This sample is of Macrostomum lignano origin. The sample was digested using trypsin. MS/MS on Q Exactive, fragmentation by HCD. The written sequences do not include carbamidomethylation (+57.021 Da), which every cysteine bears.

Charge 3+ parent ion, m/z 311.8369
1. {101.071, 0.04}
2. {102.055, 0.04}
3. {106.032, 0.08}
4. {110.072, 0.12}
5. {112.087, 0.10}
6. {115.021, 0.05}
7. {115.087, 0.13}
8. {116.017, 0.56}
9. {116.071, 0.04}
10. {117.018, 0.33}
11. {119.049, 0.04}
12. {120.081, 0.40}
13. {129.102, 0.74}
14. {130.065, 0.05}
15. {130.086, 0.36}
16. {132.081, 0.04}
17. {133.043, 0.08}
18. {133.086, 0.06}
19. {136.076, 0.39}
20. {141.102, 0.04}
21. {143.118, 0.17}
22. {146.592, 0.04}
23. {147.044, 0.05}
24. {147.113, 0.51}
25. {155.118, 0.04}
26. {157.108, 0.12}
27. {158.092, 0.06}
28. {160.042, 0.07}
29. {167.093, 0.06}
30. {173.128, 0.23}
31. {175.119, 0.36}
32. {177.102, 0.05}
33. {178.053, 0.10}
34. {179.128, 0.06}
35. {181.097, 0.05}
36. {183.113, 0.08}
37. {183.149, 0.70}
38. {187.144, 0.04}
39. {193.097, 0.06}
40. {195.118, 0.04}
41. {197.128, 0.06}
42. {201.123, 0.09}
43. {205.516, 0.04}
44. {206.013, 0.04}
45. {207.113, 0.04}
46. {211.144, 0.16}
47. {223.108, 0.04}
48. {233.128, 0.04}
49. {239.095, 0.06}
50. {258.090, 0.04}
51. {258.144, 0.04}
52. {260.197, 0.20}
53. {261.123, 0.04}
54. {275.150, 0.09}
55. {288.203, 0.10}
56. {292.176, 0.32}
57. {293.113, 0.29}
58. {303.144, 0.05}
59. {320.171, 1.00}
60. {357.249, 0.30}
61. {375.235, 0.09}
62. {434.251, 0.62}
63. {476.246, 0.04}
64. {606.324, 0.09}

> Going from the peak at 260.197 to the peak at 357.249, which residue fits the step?
Taking the difference yields 97.052, in agreement with proline (P), residue mass 97.053.

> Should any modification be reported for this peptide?
None to report.

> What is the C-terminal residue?
Lysine, K.

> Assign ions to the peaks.
320.171 b(2); 129.102 y(1)-H2O; 147.113 y(1); 136.076 Imm-Y; 130.086 y(1)-NH3; 292.176 a(2); 357.249 y(3); 260.197 y(2); 112.087 Imm-R-NH3; 133.043 Imm-C(cam); 179.128 y(3) 2+; 303.144 b(2)-NH3

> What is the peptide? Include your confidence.
RYPCPIK
Posterior probability: 90%

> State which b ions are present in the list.
b2.

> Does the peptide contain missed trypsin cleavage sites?
Count: 1. Location: after R1.

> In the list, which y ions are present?
y1, y2 and y3.

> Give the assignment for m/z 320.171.
m/z 320.171 is identified as b(2), representing the first 2 residues (RY), charge 1+.